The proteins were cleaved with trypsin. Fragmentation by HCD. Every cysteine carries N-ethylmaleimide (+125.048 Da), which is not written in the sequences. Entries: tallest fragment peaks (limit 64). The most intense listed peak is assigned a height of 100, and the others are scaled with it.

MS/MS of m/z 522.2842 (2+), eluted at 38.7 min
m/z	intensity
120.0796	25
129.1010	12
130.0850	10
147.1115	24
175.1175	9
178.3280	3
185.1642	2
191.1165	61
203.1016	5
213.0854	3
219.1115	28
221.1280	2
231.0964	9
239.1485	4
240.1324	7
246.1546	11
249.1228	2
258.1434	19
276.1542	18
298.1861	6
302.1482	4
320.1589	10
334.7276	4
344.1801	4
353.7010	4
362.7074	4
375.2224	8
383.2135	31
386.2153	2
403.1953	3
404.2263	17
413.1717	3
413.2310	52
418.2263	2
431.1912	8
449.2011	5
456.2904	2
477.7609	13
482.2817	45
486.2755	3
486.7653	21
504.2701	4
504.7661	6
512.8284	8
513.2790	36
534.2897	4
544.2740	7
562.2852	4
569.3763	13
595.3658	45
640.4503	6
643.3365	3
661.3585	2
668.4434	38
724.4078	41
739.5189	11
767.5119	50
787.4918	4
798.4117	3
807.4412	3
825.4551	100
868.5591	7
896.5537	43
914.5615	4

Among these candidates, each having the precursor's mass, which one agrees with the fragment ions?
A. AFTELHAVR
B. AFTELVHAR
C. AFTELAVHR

B: AFTELVHAR. b and y ions that find a matching peak: 13 for A, 17 for B and 13 for C.

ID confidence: 0.99
Fragment matches: 120.0796 -> imm(F), 175.1175 -> y1, 191.1165 -> a2, 203.1016 -> internal TE-CO, 213.0854 -> internal TE-H2O, 219.1115 -> b2, 221.1280 -> internal FT-CO, 231.0964 -> internal TE, 246.1546 -> y2, 249.1228 -> internal FT, 298.1861 -> y5++, 302.1482 -> b3-H2O, 320.1589 -> b3, 344.1801 -> internal TEL, 353.7010 -> y6-H2O++, 362.7074 -> y6++, 383.2135 -> y3, 404.2263 -> y7-H2O++, 413.2310 -> y7++, 431.1912 -> b4-H2O, 449.2011 -> b4, 477.7609 -> y8-H2O++, 482.2817 -> y4, 486.7653 -> y8++, 513.2790 -> p-H2O++, 534.2897 -> a5, 544.2740 -> b5-H2O, 562.2852 -> b5, 595.3658 -> y5, 643.3365 -> b6-H2O, 661.3585 -> b6, 724.4078 -> y6, 798.4117 -> b7, 807.4412 -> y7-H2O, 825.4551 -> y7